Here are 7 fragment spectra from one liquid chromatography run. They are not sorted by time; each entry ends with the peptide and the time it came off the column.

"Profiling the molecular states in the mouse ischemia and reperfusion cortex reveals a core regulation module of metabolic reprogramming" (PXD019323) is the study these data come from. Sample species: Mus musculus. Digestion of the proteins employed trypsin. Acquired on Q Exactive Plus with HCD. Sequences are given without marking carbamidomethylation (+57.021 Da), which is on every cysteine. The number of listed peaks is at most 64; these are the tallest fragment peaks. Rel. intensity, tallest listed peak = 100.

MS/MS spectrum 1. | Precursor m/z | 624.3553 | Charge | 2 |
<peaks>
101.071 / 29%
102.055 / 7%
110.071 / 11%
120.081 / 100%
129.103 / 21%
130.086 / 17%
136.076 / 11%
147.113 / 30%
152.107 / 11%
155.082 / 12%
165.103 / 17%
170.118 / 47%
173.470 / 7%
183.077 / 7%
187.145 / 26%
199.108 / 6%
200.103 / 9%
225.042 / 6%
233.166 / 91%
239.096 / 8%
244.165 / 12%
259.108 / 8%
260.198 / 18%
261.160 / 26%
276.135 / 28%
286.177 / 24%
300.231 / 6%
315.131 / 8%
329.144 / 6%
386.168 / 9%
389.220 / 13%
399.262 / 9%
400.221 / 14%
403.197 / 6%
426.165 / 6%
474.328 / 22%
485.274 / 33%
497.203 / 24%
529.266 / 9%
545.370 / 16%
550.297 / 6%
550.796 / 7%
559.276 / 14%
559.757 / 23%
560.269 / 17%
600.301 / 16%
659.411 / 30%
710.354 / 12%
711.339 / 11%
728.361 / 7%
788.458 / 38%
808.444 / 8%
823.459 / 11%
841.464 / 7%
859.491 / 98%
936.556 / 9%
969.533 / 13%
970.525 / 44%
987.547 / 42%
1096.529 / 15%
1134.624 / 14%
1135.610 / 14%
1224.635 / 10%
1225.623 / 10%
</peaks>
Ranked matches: {"IFQAENAK[+86.0368]IK": "90%"}
Ions assigned: {"Imm-Q": 101.07, "Imm-E": 102.06, "Imm-F": 120.08, "y1-H2O+": 129.10, "y1-NH3+": 130.09, "y1+": 147.11, "int(QA)": 200.10, "a2+": 233.17, "y2+": 260.20, "b2+": 261.16, "int(FQ)": 276.14, "int(AK[+86.0368])": 286.18, "int(AEN)": 315.13, "int(QAE)": 329.14, "int(AENA)": 386.17, "b3+": 389.22, "int(AK[+86.0368]I)": 399.26, "int(NAK[+86.0368])": 400.22, "y3+": 474.33, "y8-H2O++": 485.27, "int(ENAK[+86.0368])": 529.27, "y4+": 545.37, "y5+": 659.41, "y6+": 788.46, "y7+": 859.49, "y8-H2O+": 969.53, "y8-NH3+": 970.53, "y8+": 987.55, "y9+": 1134.62}
Eluted at 19.7 min

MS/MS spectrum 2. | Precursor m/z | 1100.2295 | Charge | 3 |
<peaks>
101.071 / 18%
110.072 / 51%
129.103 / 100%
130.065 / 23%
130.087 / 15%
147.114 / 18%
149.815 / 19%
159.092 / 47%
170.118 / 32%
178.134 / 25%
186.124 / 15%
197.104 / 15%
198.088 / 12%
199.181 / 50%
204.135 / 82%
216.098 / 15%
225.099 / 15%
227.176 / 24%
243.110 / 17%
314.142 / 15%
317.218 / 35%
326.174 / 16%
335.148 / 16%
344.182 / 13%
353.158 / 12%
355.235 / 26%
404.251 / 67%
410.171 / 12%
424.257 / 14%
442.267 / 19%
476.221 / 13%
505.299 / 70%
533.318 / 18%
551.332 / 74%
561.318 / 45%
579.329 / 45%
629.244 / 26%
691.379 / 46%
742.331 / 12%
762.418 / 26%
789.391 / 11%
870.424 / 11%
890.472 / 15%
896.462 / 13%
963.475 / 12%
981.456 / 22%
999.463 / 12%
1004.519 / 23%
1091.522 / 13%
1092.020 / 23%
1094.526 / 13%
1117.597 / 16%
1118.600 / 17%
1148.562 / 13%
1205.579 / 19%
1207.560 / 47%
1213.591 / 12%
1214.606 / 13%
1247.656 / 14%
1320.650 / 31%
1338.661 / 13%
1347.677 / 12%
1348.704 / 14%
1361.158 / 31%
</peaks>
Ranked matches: {"LIQSHPESAEDLKEK[+86.0368]CTELNQAWTSLGK": "85%"}
Ions assigned: {"Imm-Q": 101.07, "Imm-H": 110.07, "y1-H2O+": 129.10, "y1-NH3+": 130.09, "y1+": 147.11, "Imm-W": 159.09, "y2-H2O+": 186.12, "int(SH-CO)": 197.10, "int(QS-H2O)": 198.09, "a2+": 199.18, "y2+": 204.14, "int(QS)": 216.10, "int(SH)": 225.10, "b2+": 227.18, "int(NQ)": 243.11, "y3+": 317.22, "int(EK[+86.0368]-H2O)": 326.17, "int(QSH-H2O)": 335.15, "int(EK[+86.0368])": 344.18, "int(QSH)": 353.16, "b3+": 355.24, "y4+": 404.25, "b4-H2O+": 424.26, "b4+": 442.27, "int(K[+86.0368]CT)": 476.22, "y5+": 505.30, "a5+": 551.33, "b5-H2O+": 561.32, "b5+": 579.33, "int(PESAED)": 629.24, "y6+": 691.38, "y7+": 762.42, "b14++": 789.39, "y8+": 890.47, "b15++": 896.46, "y9+": 1004.52, "b18++": 1091.52, "b18++ isotope": 1092.02, "y10+": 1117.60, "y10+ isotope": 1118.60, "b11+": 1207.56, "b12+": 1320.65}
Eluted at 35.6 min

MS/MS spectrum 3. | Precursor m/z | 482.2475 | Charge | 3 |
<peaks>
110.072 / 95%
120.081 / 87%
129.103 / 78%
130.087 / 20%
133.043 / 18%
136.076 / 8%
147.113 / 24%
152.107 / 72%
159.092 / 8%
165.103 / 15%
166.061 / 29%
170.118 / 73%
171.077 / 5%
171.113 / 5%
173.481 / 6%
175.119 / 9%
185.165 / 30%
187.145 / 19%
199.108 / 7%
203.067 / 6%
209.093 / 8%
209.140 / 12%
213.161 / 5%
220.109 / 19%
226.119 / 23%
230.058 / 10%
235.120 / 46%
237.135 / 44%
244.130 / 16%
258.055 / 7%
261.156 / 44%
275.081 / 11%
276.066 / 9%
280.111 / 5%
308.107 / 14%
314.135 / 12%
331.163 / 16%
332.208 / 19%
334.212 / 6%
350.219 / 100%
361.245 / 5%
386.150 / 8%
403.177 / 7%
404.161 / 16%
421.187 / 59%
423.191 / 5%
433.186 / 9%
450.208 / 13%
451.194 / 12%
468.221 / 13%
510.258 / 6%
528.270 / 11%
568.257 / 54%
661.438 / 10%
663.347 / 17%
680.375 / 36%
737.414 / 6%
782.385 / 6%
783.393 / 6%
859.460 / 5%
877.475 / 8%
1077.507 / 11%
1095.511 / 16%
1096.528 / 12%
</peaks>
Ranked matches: {"LVHPTDK[+86.0368]FCNK": "90%"}
Ions assigned: {"Imm-H": 110.07, "Imm-F": 120.08, "y1-H2O+": 129.10, "y1-NH3+": 130.09, "Imm-C(cam)": 133.04, "y1+": 147.11, "int(PT-CO)": 171.11, "a2+": 185.17, "int(PT)": 199.11, "int(VH-CO)": 209.14, "b2+": 213.16, "int(HP)": 235.12, "int(VH)": 237.14, "y2-NH3+": 244.13, "y2+": 261.16, "int(CN)": 275.08, "int(FC-CO)": 280.11, "int(FC)": 308.11, "int(PTD)": 314.14, "b3-H2O+": 332.21, "b3+": 350.22, "y3-H2O+": 403.18, "y3-NH3+": 404.16, "y3+": 421.19, "int(HPTD)": 451.19, "int(PTDK[+86.0368])": 528.27, "y4+": 568.26, "b6+": 663.35, "y5+": 782.39, "b7+": 877.48, "y8-H2O+": 1077.51, "y8+": 1095.51}
Eluted at 16.6 min

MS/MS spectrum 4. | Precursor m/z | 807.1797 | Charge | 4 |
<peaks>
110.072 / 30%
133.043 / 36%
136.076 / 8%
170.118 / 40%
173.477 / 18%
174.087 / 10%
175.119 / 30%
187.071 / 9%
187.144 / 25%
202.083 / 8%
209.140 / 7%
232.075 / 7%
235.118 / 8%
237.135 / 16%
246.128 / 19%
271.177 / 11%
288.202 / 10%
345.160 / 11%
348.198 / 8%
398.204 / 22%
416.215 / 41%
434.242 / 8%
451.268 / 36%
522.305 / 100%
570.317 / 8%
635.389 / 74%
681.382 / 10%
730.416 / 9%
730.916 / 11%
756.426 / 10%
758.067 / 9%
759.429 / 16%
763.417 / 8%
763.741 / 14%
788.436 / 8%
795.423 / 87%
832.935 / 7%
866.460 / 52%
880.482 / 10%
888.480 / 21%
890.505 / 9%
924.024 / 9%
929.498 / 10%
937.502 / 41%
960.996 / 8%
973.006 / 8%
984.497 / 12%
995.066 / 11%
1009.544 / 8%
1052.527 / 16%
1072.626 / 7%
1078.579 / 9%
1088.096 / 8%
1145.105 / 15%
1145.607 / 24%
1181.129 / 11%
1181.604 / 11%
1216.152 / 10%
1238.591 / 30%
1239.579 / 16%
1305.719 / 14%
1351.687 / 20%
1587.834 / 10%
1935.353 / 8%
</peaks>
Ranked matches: {"NSK[+86.0368]PIHTTILNPHVHVIGEDAACIAYIR": "90%"}
Ions assigned: {"Imm-H": 110.07, "Imm-C(cam)": 133.04, "Imm-Y": 136.08, "a2+": 174.09, "y1+": 175.12, "int(GE)": 187.07, "b2+": 202.08, "int(HV-CO)": 209.14, "int(AC)": 232.08, "int(PH)": 235.12, "int(HV)": 237.14, "y2-NH3+": 271.18, "y2+": 288.20, "int(ACI)": 345.16, "b3-H2O+": 398.20, "b3+": 416.22, "y3-NH3+": 434.24, "y3+": 451.27, "y4+": 522.31, "int(PHVHV)": 570.32, "y5+": 635.39, "b6+": 763.42, "b20+++": 763.74, "y6+": 795.42, "y7+": 866.46, "b15++": 888.48, "b16-NH3++": 929.50, "y8+": 937.50, "y17++": 961.00, "y9+": 1052.53, "b9+": 1078.58, "b20++": 1145.11, "b20++ isotope": 1145.61, "b22++": 1216.15, "y11+": 1238.59, "b11+": 1305.72, "y12+": 1351.69}
Eluted at 31.9 min

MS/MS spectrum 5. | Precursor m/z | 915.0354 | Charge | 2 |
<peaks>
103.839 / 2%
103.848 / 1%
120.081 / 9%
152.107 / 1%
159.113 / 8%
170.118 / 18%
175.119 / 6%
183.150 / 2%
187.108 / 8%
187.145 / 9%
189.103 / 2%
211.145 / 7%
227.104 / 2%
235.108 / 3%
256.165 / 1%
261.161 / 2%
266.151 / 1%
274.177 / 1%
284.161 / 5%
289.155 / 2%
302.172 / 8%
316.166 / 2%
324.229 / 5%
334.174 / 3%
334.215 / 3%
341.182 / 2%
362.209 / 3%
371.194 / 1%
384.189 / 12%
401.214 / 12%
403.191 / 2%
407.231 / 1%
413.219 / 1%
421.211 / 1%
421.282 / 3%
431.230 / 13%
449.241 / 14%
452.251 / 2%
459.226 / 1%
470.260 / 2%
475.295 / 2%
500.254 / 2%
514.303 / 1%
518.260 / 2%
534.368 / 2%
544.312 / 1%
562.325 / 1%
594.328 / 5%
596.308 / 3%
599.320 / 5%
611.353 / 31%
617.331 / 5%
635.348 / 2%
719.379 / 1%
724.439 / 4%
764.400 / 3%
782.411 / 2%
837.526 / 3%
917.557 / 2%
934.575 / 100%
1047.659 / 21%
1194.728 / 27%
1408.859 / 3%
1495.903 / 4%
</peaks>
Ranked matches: {"SVFSK[+86.0368]FIPLIPIPER": "90%"}
Ions assigned: {"Imm-F": 120.08, "a2+": 159.11, "y1+": 175.12, "int(IP-CO)": 183.15, "b2+": 187.11, "int(IP)": 211.15, "int(PE)": 227.10, "int(FS)": 235.11, "int(FI)": 261.16, "int(SK[+86.0368]-CO)": 274.18, "int(SK[+86.0368]-H2O)": 284.16, "int(SK[+86.0368])": 302.17, "b3-H2O+": 316.17, "int(IPL)": 324.23, "b3+": 334.17, "int(K[+86.0368]F-CO)": 334.22, "int(K[+86.0368]F)": 362.21, "y3-NH3+": 384.19, "y3+": 401.21, "b4+": 421.21, "int(PLIP)": 421.28, "int(FSK[+86.0368]-H2O)": 431.23, "int(FSK[+86.0368])": 449.24, "int(K[+86.0368]FI)": 475.30, "y4+": 514.30, "int(PLIPI)": 534.37, "b9-H2O++": 544.31, "int(SK[+86.0368]FI)": 562.33, "y5-NH3+": 594.33, "int(FSK[+86.0368]F)": 596.31, "y5+": 611.35, "b5-H2O+": 617.33, "b5+": 635.35, "y6+": 724.44, "b6-H2O+": 764.40, "b6+": 782.41, "y7+": 837.53, "y8-NH3+": 917.56, "y8+": 934.58, "y9+": 1047.66, "y10+": 1194.73, "y11+": 1408.86, "y12+": 1495.90}
Eluted at 52.0 min

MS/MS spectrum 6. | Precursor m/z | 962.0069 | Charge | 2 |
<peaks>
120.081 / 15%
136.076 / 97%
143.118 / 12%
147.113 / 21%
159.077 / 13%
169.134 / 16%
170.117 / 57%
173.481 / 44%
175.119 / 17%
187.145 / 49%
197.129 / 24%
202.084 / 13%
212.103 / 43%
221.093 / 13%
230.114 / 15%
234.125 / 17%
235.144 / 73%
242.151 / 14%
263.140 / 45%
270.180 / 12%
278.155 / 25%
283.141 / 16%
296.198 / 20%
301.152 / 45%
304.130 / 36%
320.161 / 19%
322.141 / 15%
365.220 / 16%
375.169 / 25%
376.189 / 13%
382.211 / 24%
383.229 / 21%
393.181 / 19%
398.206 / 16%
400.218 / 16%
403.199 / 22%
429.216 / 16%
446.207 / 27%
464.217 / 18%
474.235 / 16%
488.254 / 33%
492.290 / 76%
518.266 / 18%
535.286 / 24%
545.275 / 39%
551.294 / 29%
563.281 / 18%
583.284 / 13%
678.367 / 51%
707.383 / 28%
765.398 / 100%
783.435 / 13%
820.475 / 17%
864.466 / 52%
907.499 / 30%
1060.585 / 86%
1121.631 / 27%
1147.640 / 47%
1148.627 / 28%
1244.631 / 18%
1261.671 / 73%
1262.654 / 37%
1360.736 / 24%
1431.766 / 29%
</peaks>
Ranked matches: {"VYGTAAVNSPVVSWK[+86.0368]MK": "90%"}
Ions assigned: {"Imm-Y": 136.08, "y1+": 147.11, "int(GT)": 159.08, "int(PV-CO)": 169.13, "int(PV)": 197.13, "int(NS)": 202.08, "int(GTA-H2O)": 212.10, "int(YG)": 221.09, "int(GTA)": 230.11, "a2+": 235.14, "int(AAV)": 242.15, "b2+": 263.14, "y2+": 278.16, "int(VNS-H2O)": 283.14, "int(PVV)": 296.20, "int(VNS)": 301.15, "int(YGT-H2O)": 304.13, "b3+": 320.16, "int(YGT)": 322.14, "int(SPVV)": 383.23, "int(VNSP)": 398.21, "b4-H2O+": 403.20, "b5-H2O+": 474.24, "int(SWK[+86.0368])": 488.25, "y3+": 492.29, "a6+": 535.29, "b6-H2O+": 545.28, "b6+": 563.28, "y4+": 678.37, "y12-H2O++": 707.38, "y5+": 765.40, "y6+": 864.47, "y8+": 1060.59, "y9+": 1147.64, "y10-NH3+": 1244.63, "y10+": 1261.67, "y11+": 1360.74, "y12+": 1431.77}
Eluted at 34.5 min

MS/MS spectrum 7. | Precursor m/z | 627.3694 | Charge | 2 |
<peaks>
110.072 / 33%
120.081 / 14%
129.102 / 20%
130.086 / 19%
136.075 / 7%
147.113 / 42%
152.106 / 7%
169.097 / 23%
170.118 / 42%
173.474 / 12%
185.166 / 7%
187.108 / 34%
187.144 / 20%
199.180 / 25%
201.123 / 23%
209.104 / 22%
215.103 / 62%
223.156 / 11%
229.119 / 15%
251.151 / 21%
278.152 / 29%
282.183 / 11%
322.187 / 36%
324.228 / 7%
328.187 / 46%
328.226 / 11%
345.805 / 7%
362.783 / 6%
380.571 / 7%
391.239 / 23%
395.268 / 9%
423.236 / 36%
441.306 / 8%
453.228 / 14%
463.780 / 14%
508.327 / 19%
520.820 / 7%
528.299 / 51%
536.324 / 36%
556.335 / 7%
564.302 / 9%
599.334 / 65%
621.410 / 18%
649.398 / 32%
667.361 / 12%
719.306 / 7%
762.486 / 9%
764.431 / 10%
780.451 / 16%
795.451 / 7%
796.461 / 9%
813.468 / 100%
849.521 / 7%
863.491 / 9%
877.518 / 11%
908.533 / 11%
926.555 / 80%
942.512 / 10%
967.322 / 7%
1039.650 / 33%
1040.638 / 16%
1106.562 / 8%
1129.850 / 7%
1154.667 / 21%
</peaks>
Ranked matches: {"VDILK[+86.0368]AHLMK": "90%"}
Ions assigned: {"Imm-H": 110.07, "y1-H2O+": 129.10, "y1-NH3+": 130.09, "y1+": 147.11, "a2+": 187.11, "int(DI-CO)": 201.12, "int(AH)": 209.10, "b2+": 215.10, "int(HL-CO)": 223.16, "int(DI)": 229.12, "int(HL)": 251.15, "y2+": 278.15, "int(AHL)": 322.19, "b3+": 328.19, "int(LK[+86.0368])": 328.23, "y3+": 391.24, "int(K[+86.0368]AH)": 423.24, "int(ILK[+86.0368])": 441.31, "int(AHLM)": 453.23, "y7++": 463.78, "y4+": 528.30, "int(LK[+86.0368]AH)": 536.32, "int(DILK[+86.0368])": 556.34, "y5+": 599.33, "y6+": 813.47, "y7+": 926.56, "y9+": 1154.67}
Eluted at 27.6 min